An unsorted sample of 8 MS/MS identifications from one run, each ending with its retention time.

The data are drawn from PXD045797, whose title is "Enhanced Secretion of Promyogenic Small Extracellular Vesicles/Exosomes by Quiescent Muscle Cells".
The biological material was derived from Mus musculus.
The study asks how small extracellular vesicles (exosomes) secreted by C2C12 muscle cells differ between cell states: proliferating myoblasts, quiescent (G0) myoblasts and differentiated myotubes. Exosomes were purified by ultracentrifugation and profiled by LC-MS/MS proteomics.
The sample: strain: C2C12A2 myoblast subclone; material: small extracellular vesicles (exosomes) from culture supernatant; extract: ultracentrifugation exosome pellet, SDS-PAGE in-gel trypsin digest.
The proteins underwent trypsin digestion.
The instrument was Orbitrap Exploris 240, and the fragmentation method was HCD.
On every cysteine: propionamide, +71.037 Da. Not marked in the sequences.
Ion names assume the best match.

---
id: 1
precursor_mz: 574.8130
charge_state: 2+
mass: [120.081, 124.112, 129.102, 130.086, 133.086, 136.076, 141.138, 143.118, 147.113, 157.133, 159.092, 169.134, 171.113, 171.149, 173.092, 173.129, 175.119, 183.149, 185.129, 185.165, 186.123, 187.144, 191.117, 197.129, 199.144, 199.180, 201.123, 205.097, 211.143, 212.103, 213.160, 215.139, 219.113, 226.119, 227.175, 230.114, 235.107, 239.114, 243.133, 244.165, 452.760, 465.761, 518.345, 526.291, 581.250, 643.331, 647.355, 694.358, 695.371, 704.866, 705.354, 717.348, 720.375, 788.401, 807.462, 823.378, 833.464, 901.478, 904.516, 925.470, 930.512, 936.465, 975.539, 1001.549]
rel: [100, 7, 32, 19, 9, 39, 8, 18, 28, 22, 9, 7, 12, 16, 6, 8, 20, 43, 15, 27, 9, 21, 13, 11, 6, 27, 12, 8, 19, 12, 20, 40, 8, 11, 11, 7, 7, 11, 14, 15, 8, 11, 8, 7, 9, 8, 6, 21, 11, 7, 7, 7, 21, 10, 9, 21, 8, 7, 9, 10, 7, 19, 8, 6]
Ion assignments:
m/z 147.113: y1 +K
m/z 244.165: y2 +P
m/z 720.375: y6
m/z 833.464: y7 +I
m/z 930.512: y8 +P
m/z 465.761: y8(2+)
m/z 1001.549: y9 +A
m/z 219.113: b2 +FA
m/z 129.102: y1-H2O
m/z 130.086: y1-NH3
m/z 191.117: a2
m/z 120.081: imm(F)
ID: FAPIMITMPK
Match probability: 0.99
Close rivals: none
Eluted at 29.2 min

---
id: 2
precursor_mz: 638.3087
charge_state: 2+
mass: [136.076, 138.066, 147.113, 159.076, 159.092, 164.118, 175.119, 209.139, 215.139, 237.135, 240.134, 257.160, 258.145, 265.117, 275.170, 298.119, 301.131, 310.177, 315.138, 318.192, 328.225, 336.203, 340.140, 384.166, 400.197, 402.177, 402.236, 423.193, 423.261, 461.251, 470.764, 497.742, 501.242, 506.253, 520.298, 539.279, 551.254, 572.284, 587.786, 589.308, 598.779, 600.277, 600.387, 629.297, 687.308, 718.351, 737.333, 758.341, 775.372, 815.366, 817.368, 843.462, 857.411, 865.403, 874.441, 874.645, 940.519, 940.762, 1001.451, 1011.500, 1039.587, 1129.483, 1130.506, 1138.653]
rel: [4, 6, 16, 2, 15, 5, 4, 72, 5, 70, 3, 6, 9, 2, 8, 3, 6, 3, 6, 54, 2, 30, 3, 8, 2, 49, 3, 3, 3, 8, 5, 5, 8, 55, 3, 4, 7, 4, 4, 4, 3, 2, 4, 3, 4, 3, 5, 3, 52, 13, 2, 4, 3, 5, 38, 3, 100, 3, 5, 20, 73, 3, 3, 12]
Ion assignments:
m/z 147.113: y1 +K
m/z 275.170: y2 +Q
m/z 461.251: y3 +W
m/z 589.308: y4 +Q
m/z 718.351: y5 +E
m/z 775.372: y6 +G
m/z 874.441: y7 +V
m/z 1011.500: y8 +H
m/z 506.253: y8(2+)
m/z 587.786: y9(2+) +Y
m/z 265.117: b2 +TY
m/z 402.177: b3 +H
m/z 501.242: b4 +V
m/z 687.308: b6 +GE
m/z 815.366: b7 +Q
m/z 1001.451: b8 +W
m/z 257.160: y2-H2O
m/z 258.145: y2-NH3
m/z 572.284: y4-NH3
m/z 758.341: y6-NH3
m/z 857.411: y7-NH3
m/z 497.742: y8-NH3(2+)
m/z 384.166: b3-H2O
m/z 629.297: precursor-H2O(2+)
m/z 400.197: YHV internal
m/z 136.076: imm(Y)
m/z 159.092: imm(W)
ID: TYHVGEQWQK
Match probability: 0.99
Close rivals: none
Another precursor seems to contribute: HVVPNEVVVQR (2+), giving y1 175.119, b2 237.135, b3 336.203, y7 843.462, y8 940.519, y9 1039.587, y10 1138.653
Eluted at 16.0 min

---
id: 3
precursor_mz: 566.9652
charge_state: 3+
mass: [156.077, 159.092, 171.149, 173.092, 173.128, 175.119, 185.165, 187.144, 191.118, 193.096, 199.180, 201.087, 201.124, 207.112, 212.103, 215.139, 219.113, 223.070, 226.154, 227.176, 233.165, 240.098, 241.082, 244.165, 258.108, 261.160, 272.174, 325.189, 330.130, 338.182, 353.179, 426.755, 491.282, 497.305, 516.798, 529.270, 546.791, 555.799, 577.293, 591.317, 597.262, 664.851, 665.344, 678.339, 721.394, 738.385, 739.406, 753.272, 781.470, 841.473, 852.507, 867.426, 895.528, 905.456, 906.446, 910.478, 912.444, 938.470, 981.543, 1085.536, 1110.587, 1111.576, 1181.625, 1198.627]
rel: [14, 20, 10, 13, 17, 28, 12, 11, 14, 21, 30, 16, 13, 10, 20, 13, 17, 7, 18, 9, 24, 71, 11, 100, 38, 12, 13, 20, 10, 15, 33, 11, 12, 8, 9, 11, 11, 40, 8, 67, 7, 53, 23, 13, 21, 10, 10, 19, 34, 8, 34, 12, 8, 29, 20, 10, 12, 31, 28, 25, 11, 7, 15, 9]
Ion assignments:
m/z 244.165: y2 +PK
m/z 497.305: y5 +PGV
m/z 781.470: y8 +GAR
m/z 852.507: y9 +A
m/z 426.755: y9(2+)
m/z 981.543: y10 +E
m/z 491.282: y10(2+)
m/z 1110.587: y11 +E
m/z 555.799: y11(2+)
m/z 1181.625: y12 +A
m/z 591.317: y12(2+)
m/z 664.851: y13(2+) +F
m/z 721.394: y14(2+) +L
m/z 258.108: b2 +EQ
m/z 226.154: y2-H2O
m/z 546.791: y11-H2O(2+)
m/z 240.098: b2-H2O
m/z 241.082: b2-NH3
m/z 353.179: b3-H2O
m/z 173.092: AE-CO internal
m/z 191.118: FA-CO internal
m/z 201.087: AE internal
m/z 219.113: FA internal
m/z 233.165: LF-CO internal
m/z 261.160: LF internal
m/z 330.130: AEE internal
ID: EQLFAEEAGARPGVPK
Match probability: 0.99
Close rivals: none
Eluted at 20.2 min

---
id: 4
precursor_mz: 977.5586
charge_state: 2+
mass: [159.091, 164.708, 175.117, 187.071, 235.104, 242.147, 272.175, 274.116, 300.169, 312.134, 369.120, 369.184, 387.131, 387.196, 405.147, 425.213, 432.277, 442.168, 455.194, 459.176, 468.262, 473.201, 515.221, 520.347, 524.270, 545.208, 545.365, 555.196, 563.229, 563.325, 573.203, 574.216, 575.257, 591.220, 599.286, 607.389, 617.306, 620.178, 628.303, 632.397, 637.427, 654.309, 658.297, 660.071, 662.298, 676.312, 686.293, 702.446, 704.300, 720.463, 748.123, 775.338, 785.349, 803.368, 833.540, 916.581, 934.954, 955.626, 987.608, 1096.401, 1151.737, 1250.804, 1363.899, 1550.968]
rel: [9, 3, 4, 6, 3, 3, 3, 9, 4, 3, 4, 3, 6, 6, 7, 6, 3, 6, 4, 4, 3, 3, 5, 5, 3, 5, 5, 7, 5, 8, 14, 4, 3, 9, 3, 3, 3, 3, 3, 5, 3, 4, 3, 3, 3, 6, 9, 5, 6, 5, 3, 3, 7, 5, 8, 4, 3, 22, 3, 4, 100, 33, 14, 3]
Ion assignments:
m/z 432.277: y4
m/z 545.365: y5 +L
m/z 632.397: y6 +S
m/z 955.626: y9 +PLL
m/z 1151.737: y11 +PV
m/z 1250.804: y12 +V
m/z 1363.899: y13 +I
m/z 187.071: b2 +EG
m/z 405.147: b4 +MS
m/z 591.220: b5 +W
m/z 704.300: b6 +I
m/z 803.368: b7 +V
m/z 387.131: b4-H2O
m/z 573.203: b5-H2O
m/z 686.293: b6-H2O
m/z 785.349: b7-H2O
m/z 563.229: a5
m/z 676.312: a6
m/z 272.175: WI-CO internal
m/z 274.116: SW internal
m/z 300.169: WI internal
m/z 520.347: PVPLL internal
m/z 637.427: PLLSLL internal
m/z 159.091: imm(W)
ID: EGMSWIVPVPLLSLLTAK
Match probability: 0.99
Close rivals: none
Eluted at 47.0 min

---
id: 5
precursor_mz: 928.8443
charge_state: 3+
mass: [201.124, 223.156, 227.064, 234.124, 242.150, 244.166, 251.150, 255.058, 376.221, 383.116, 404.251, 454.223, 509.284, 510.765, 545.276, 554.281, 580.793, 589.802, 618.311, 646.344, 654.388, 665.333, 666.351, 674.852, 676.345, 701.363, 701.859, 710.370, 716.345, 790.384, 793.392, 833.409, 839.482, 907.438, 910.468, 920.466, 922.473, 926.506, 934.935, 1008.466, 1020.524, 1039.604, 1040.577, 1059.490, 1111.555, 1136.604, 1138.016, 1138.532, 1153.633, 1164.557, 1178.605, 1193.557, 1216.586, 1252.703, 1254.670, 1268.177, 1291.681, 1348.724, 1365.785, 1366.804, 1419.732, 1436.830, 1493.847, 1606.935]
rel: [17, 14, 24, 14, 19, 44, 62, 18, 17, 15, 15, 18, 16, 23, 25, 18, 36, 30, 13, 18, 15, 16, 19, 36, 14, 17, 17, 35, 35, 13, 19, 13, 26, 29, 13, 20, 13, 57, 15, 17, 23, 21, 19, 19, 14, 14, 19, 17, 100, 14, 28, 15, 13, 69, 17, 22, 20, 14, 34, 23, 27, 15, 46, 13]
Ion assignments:
m/z 404.251: y4
m/z 654.388: y6 +HL
m/z 839.482: y8 +NA
m/z 926.506: y9 +S
m/z 1039.604: y10 +L
m/z 1153.633: y11 +N
m/z 1252.703: y12 +V
m/z 1365.785: y13 +L
m/z 1436.830: y14 +A
m/z 1493.847: y15 +G
m/z 1606.935: y16 +L
m/z 251.150: b2 +LH
m/z 665.333: b8
m/z 793.392: b9 +Q
m/z 907.438: b10 +N
m/z 454.223: b10(2+)
m/z 1020.524: b11 +L
m/z 510.765: b11(2+)
m/z 554.281: b12(2+) +S
m/z 1178.605: b13 +A
m/z 589.802: b13(2+)
m/z 1291.681: b14 +L
m/z 646.344: b14(2+)
m/z 674.852: b15(2+) +G
m/z 1419.732: b16 +A
m/z 710.370: b16(2+)
m/z 1136.604: y11-NH3
m/z 545.276: b12-H2O(2+)
m/z 580.793: b13-H2O(2+)
m/z 701.363: b16-H2O(2+)
m/z 701.859: b16-NH3(2+)
m/z 223.156: a2
m/z 201.124: LS internal
m/z 242.150: ALG internal
ID: LHGTAGGAQNLSALGALVNLSNAHLGSIK
Match probability: 0.99
Close rivals: none
Eluted at 30.0 min

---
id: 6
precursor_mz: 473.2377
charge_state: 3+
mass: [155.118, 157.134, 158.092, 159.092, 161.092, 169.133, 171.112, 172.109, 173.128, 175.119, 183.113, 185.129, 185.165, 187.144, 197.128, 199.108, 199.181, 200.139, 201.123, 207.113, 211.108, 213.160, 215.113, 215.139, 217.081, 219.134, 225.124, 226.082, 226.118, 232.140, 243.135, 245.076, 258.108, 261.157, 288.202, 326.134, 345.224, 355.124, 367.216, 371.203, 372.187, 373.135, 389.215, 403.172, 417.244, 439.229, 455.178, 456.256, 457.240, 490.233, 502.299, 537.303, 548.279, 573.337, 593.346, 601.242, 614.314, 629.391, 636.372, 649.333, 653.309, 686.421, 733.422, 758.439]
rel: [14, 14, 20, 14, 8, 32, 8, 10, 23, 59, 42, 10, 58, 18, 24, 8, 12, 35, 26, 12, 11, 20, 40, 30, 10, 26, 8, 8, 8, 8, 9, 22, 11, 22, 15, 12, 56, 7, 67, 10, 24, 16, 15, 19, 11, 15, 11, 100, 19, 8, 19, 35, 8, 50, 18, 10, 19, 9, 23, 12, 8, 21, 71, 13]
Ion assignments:
m/z 261.157: y2 +NK
m/z 389.215: y3 +Q
m/z 502.299: y4 +I
m/z 573.337: y5 +A
m/z 686.421: y6 +L
m/z 601.242: b5
m/z 371.203: y3-H2O
m/z 372.187: y3-NH3
m/z 211.108: b2-H2O
m/z 326.134: b3-H2O
m/z 455.178: b4-H2O
m/z 201.123: a2
ID: EVDEQMLAIQNK
Match probability: 0.99
Close rivals: none
Eluted at 21.7 min

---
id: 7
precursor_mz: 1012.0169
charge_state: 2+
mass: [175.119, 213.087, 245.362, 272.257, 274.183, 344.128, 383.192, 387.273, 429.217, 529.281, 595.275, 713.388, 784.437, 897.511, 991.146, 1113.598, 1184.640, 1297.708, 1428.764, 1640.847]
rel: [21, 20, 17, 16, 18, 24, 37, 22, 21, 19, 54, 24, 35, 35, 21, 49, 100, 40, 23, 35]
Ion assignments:
m/z 175.119: y1 +R
m/z 274.183: y2 +V
m/z 387.273: y3 +L
m/z 713.388: y5 +YY
m/z 784.437: y6 +A
m/z 897.511: y7 +L
m/z 1113.598: y9 +TD
m/z 1184.640: y10 +A
m/z 1297.708: y11 +L
m/z 1428.764: y12 +M
m/z 1640.847: y14 +PD
m/z 383.192: b4
m/z 595.275: b6 +PD
m/z 213.087: PD internal
m/z 344.128: PDM internal
ID: [Gln->pyro-Glu]-QALSPDMLATDLAYYLVR
Match probability: 0.99
Close rivals: none
Eluted at 48.8 min

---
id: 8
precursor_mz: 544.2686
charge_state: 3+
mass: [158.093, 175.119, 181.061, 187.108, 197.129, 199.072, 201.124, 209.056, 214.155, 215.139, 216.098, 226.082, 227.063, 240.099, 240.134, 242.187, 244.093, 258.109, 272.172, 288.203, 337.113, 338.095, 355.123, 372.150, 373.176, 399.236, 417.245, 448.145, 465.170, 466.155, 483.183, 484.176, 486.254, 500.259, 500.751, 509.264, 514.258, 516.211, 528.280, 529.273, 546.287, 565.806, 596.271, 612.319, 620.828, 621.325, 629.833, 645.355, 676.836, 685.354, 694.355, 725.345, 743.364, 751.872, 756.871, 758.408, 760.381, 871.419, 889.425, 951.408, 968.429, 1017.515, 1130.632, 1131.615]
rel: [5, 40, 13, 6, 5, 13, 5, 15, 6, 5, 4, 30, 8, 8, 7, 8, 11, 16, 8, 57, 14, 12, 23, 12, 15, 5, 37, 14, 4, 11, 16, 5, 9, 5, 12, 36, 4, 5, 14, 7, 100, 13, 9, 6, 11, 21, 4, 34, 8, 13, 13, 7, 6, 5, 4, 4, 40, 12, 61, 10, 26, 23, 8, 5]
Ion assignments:
m/z 175.119: y1 +R
m/z 288.203: y2 +I
m/z 417.245: y3 +E
m/z 546.287: y4 +E
m/z 645.355: y5 +V
m/z 760.381: y6 +D
m/z 889.425: y7 +E
m/z 1017.515: y8 +K
m/z 509.264: y8(2+)
m/z 565.806: y9(2+) +I
m/z 629.833: y10(2+) +Q
m/z 694.355: y11(2+) +E
m/z 244.093: b2 +EN
m/z 871.419: b7
m/z 158.093: y1-NH3
m/z 399.236: y3-H2O
m/z 528.280: y4-H2O
m/z 500.259: y8-H2O(2+)
m/z 500.751: y8-NH3(2+)
m/z 620.828: y10-H2O(2+)
m/z 621.325: y10-NH3(2+)
m/z 685.354: y11-H2O(2+)
m/z 226.082: b2-H2O
m/z 227.063: b2-NH3
m/z 355.123: b3-H2O
m/z 483.183: b4-H2O
m/z 596.271: b5-H2O
m/z 725.345: b6-NH3
m/z 968.429: b8-H2O
m/z 216.098: a2
m/z 240.099: EQ-H2O internal
m/z 242.187: IK internal
m/z 258.109: EQ internal
m/z 372.150: NEQ internal
m/z 486.254: IKED internal
ID: ENEQIKEDVEEIR
Match probability: 0.99
Close rivals: none
Eluted at 18.7 min